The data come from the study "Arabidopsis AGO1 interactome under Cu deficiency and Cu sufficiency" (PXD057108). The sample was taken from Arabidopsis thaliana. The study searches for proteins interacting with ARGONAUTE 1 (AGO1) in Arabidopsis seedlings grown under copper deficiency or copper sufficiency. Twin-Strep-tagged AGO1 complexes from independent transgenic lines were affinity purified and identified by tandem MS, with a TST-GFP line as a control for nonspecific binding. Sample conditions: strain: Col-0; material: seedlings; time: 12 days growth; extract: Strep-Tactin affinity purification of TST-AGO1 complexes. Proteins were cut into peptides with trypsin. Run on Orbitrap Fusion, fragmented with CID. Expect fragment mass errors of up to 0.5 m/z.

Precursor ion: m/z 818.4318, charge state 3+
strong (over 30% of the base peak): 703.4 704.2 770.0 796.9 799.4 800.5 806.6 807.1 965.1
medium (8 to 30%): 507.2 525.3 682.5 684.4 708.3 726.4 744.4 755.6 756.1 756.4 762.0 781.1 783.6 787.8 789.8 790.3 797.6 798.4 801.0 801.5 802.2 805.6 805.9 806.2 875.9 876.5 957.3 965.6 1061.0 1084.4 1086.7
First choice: GLSGPLPADVAM(ox)ELNGVLGNLNGTK (60%)
Peak assignments: b6-H2O 507.2; b6 525.3; b14++ 684.4; y7 703.4; y7 13C 704.2; b16++ 770.0; b18++ 875.9; y19++ 965.1; y11 1086.7